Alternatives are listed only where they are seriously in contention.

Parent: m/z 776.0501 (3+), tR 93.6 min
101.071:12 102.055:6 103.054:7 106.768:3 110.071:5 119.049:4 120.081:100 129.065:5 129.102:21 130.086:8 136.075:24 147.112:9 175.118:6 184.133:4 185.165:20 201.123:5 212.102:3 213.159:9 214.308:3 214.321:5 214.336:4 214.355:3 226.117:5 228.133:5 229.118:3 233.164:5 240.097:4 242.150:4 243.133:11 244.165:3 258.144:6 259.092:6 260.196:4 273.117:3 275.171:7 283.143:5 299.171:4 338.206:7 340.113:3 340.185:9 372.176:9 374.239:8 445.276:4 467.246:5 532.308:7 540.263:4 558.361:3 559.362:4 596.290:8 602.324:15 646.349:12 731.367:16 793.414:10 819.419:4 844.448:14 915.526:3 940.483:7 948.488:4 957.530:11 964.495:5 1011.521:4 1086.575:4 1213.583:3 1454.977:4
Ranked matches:
#1 VIFSGSLDFFSDAFFNSAVQK, very high
Modifications: none; Elemental formula: C110H156N24O32; Monoisotopic mass: 2325.1317 Da; Error: -1.4 ppm; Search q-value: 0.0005; Source protein: Dolichyl-diphosphooligosaccharide--protein glycosyltransferase 48 kDa subunit (Ddost, O54734); Protein positions: 240-260; Organism: Mus musculus; Neutral mass: 2325.128 Da
Fragment annotation:
101.071 12 immonium Q
102.055 6 ?
103.054 7 ?
106.768 3 ?
110.071 5 ?
119.049 4 ?
120.081 100 immonium F
129.065 5 ?
129.102 21 y1-H2O
130.086 8 y1-NH3
136.075 24 ?
147.112 9 y1
175.118 6 ?
184.133 4 ?
185.165 20 a2
201.123 5 internal SL
212.102 3 ?
213.159 9 b2
214.308 3 ?
214.321 5 ?
214.336 4 ?
214.355 3 ?
226.117 5 ?
228.133 5 internal VQ
229.118 3 internal LD
233.164 5 ?
240.097 4 ?
242.150 4 ?
243.133 11 ?
244.165 3 ?
258.144 6 y2-NH3
259.092 6 ?
260.196 4 ?
273.117 3 internal NSA
275.171 7 y2
283.143 5 ?
299.171 4 internal AVQ
338.206 7 ?
340.113 3 ?
340.185 9 ?
372.176 9 ?
374.239 8 y3
445.276 4 y4
467.246 5 ?
532.308 7 y5
540.263 4 ?
558.361 3 ?
559.362 4 ?
596.290 8 ?
602.324 15 ?
646.349 12 y6
731.367 16 ?
793.414 10 y7
819.419 4 b8
844.448 14 ?
915.526 3 ?
940.483 7 y8
948.488 4 ?
957.530 11 ?
964.495 5 ?
1011.521 4 y9
1086.575 4 ?
1213.583 3 y11
1454.977 4 ?

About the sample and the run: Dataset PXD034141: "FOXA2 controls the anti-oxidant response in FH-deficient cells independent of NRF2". Source species: Mus musculus. The sample was digested using trypsin. Mass spectrometer Q Exactive HF, fragmentation HCD.